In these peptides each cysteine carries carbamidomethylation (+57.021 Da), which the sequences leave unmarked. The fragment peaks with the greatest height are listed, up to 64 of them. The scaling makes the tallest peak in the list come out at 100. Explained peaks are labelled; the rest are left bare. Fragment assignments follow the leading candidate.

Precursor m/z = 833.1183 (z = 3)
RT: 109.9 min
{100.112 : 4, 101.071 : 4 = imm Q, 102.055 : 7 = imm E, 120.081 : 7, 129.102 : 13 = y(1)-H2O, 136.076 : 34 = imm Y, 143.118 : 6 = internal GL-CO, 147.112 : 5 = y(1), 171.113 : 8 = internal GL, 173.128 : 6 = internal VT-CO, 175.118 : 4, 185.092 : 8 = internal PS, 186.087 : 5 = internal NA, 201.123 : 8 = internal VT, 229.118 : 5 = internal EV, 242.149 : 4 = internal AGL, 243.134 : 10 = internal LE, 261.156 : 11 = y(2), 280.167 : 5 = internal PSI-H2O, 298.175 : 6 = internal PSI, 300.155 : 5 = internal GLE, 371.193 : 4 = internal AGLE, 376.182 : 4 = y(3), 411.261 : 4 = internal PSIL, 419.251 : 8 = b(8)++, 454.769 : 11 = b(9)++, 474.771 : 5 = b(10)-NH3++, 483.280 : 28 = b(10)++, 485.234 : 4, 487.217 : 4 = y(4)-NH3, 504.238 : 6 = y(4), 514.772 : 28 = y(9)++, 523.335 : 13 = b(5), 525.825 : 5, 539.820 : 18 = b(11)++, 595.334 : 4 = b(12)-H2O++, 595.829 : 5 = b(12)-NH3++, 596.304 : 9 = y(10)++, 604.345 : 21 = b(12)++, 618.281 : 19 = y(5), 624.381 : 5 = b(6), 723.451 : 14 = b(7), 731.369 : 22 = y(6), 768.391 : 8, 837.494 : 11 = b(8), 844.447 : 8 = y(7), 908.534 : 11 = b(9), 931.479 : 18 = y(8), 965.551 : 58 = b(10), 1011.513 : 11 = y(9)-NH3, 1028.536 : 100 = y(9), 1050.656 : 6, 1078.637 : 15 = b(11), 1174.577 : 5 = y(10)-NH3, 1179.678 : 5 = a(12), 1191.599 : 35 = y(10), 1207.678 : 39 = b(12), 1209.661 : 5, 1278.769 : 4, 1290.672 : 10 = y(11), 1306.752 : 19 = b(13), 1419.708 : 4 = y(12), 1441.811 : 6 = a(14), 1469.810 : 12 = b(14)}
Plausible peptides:
  ARPVVTVNAGLEVYPSILNQDNK, probability 99%
Elemental formula: C110H181N31O35
Monoisotopic mass: 2496.3336 Da
Mass error: -0.2 ppm
Explained intensity: 94%
Bond coverage: 18 of 22
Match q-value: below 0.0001
Source protein: Integrin alpha-V (Itgav, P43406)
Protein positions: 467-489
Taxon: Mus musculus
Measured neutral mass: 2496.333 Da
Stretches of unproven order: A1-V5

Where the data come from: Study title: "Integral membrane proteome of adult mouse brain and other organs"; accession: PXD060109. The sample material stems from Mus musculus. Recorded for this sample: genotype: wild type; material: bladder; extract: integral membrane fraction (carbonate-extracted); time: adult. Digestion was done with trypsin.